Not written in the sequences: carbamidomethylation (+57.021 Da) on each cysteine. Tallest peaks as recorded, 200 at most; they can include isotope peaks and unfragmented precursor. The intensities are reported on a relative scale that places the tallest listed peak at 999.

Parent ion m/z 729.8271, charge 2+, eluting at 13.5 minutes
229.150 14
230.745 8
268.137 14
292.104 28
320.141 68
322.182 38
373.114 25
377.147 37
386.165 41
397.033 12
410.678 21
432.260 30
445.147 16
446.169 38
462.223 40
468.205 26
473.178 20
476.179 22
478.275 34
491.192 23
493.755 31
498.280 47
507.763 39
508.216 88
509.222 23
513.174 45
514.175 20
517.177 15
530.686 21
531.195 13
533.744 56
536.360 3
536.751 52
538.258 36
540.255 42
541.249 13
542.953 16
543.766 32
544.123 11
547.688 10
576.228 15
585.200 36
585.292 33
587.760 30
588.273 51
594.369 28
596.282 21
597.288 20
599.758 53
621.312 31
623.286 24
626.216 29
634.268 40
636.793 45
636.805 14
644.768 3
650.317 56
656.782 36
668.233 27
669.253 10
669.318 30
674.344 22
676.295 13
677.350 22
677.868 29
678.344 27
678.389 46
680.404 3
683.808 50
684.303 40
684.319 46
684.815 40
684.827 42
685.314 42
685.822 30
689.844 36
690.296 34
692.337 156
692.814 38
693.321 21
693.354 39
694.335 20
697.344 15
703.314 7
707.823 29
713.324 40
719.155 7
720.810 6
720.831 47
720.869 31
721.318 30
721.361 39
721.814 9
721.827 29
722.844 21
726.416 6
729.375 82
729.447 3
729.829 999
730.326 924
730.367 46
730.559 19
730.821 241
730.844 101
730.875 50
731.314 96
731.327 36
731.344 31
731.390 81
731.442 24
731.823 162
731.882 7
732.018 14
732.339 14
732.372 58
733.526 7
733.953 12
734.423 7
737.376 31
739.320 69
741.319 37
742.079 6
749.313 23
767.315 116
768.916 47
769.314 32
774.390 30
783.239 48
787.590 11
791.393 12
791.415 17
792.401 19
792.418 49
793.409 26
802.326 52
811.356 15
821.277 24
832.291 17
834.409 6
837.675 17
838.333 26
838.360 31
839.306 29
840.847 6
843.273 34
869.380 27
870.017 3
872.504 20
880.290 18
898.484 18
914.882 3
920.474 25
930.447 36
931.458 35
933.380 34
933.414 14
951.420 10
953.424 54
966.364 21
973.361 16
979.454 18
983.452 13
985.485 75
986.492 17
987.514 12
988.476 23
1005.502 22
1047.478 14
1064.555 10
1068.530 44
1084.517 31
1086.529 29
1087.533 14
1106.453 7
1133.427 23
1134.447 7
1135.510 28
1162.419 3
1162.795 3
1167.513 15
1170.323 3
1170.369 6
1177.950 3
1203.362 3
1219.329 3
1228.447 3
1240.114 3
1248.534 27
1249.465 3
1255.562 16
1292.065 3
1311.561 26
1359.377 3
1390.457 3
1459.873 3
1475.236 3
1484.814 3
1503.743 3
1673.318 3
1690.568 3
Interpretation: (+26)-CGETGHVAINCSK
Confidence in the match: good, 85%
PTMs: an acetaldehyde adduct on the N-terminus; Matched intensity: 45%; Cleavages seen: 9 of 12; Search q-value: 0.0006; Source protein: CCHC-type zinc finger nucleic acid binding protein (CNBP, P62633); Species: Homo sapiens
Peak annotations:
- b3, 373.114
- y3-NH3, 377.147
- b8-H2O++, 410.678
- y4-NH3, 491.192
- y4, 508.216
- y4 isotope, 509.222
- b5-H2O, 513.174
- b5-H2O isotope, 514.175
- b5, 531.195
- y10++, 543.766
- y5, 621.312
- y12++, 636.793
- b12++, 656.782
- b6, 668.233
- y6, 692.337
- precursor-H2O++, 720.831
- precursor-NH3++, 721.318
- precursor-NH3++ isotope, 721.814
- precursor++, 729.829
- precursor++ isotope, 730.326
- precursor++ 2nd isotope, 730.821
- a7, 739.320
- b7-H2O, 749.313
- b7, 767.315
- y7-NH3, 774.390
- y7, 791.415
- b8, 838.360
- b9-H2O, 933.414
- b9, 951.420
- y9, 985.485
- y9 isotope, 986.492
- b10-H2O, 1047.478
- y10-H2O, 1068.530
- y10, 1086.529
- y10 isotope, 1087.533
- y12-NH3, 1255.562

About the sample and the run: The sample analysed here came from Homo sapiens. Sample details: material: esophagogastric junction tissue. The proteins were cleaved with trypsin. Mass spectrometer used: autoflex.